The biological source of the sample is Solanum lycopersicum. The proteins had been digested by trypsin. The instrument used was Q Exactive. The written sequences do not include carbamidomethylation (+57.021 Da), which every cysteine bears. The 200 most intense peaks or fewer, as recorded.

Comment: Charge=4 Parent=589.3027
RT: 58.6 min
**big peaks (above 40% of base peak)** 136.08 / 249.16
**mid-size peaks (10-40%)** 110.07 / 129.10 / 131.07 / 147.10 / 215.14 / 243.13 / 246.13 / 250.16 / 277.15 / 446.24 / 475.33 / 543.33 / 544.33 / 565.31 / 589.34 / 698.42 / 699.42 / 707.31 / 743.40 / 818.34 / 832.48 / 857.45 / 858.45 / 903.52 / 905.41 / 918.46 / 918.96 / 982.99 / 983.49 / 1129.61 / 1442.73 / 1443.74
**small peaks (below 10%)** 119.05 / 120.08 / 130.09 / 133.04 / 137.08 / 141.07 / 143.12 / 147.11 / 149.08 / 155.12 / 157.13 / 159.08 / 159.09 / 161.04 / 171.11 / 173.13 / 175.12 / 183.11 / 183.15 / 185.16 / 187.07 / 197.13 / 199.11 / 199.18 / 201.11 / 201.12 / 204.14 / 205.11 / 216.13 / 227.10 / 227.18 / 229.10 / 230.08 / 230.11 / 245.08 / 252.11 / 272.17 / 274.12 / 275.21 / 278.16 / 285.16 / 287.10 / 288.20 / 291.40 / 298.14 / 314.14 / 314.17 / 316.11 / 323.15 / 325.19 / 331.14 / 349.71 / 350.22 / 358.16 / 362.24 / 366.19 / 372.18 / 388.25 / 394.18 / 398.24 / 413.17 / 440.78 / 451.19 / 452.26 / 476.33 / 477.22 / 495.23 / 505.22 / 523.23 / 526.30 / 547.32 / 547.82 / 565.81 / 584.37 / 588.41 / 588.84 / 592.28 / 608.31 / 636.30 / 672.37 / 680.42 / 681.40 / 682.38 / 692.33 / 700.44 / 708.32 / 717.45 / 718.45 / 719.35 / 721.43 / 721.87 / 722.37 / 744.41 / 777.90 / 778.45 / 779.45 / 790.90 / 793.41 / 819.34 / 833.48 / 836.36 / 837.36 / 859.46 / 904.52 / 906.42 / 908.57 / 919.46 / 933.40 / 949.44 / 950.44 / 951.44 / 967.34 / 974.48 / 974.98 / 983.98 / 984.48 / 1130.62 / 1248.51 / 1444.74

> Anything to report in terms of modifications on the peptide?
No, nothing to report.

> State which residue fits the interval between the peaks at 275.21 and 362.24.
The interval measures 87.03 and matches serine (S), residue mass 87.03.

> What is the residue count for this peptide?
21 residues.

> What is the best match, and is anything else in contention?
- YIIEAANHPTDPEADEILSKK, 99%

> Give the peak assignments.
147.11: y1, 275.21: y2, 362.24: y3, 475.33: y4, 717.45: y6, 832.48: y7, 903.52: y8, 452.26: y8++, 1129.61: y10, 565.31: y10++, 1442.73: y13, 721.87: y13++, 918.46: y17++, 982.99: y18++, 277.15: b2, 129.10: y1-H2O, 130.09: y1-NH3, 350.22: y6-H2O++, 249.16: a2, 159.08: int AD-CO, 171.11: int PT-CO, 173.13: int LS-CO, 183.11: int LS-H2O, 187.07: int AD, 199.11: int PT, 199.18: int II-CO, 201.12: int LS, 215.14: int IE-CO, 216.13: int SK, 227.10: int PE, 227.18: int II, 243.13: int IE, 245.08: int DE, 252.11: int NH, 314.17: int IEA, 316.11: int EAD, 323.15: int ANH, 358.16: int DEI, 394.18: int AANH, 413.17: int DPEA, 451.19: int HPTD, 110.07: immonium H, 136.08: immonium Y, 137.08: immonium Y isotope, 250.16: a2 isotope, 278.16: b2 isotope, 476.33: y4 isotope, 565.81: y10++ isotope, 718.45: y6 isotope, 722.37: y13++ isotope, 833.48: y7 isotope, 904.52: y8 isotope, 918.96: y17++ isotope, 919.46: y17++ 2nd isotope, 983.49: y18++ isotope, 983.98: y18++ 2nd isotope, 984.48: y18++ 3rd isotope, 1130.62: y10 isotope, 1443.74: y13 isotope, 1444.74: y13 2nd isotope